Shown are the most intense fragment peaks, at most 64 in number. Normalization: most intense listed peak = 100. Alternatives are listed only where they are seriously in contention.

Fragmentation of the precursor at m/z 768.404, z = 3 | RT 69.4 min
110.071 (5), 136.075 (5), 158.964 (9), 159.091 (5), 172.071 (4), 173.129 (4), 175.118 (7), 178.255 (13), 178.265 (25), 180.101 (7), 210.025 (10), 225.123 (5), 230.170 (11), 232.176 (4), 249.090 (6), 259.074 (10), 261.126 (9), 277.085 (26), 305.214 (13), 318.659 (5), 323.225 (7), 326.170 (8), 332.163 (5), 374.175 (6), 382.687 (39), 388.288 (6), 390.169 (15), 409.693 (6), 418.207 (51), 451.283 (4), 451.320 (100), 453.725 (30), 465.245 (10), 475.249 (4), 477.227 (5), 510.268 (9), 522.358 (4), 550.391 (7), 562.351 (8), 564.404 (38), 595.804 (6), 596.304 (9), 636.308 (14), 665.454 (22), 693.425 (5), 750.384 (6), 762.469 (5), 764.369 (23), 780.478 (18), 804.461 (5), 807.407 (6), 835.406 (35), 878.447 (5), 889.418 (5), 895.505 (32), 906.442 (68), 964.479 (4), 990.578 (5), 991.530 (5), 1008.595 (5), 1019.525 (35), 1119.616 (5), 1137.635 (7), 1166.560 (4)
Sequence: [TMTpro]-C[Carbamidomethyl]GNQAAIM[Oxidation]ELDDTLK[TMTpro]
How sure: 99%
Not ruled out: none close
Modified residues: a TMTpro tag on the N-terminus, carbamidomethylation on C1, oxidation on M8 and a TMTpro tag on K15; Formula: C84[13C]14H165N21[15N]4O33S2; Measured neutral mass: 2302.190 Da
Peak labels:
172.071 internal GN
249.090 internal M[Oxidation]E-CO
259.074 internal M[Oxidation]E-H2O
261.126 internal IM[Oxidation]
277.085 internal M[Oxidation]E
305.214 tag ion
332.163 internal AIM[Oxidation]
390.169 internal IM[Oxidation]E
451.320 y_1
465.245 b_1
564.404 y_2
636.308 b_3
665.454 y_3
762.469 y_4-H2O
764.369 b_4
780.478 y_4
807.407 a_5
835.406 b_5
878.447 a_6
889.418 b_6-NH3
895.505 y_5
906.442 b_6
990.578 y_6-H2O
991.530 a_7
1008.595 y_6
1019.525 b_7
1119.616 y_7-H2O
1137.635 y_7
1166.560 b_8

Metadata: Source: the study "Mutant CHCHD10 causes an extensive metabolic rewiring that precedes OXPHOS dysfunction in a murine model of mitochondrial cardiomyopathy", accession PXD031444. The sample analysed here came from Mus musculus. Sample conditions: material: heart. Digested with trypsin. Which instrument and fragmentation? Orbitrap Fusion Lumos and HCD.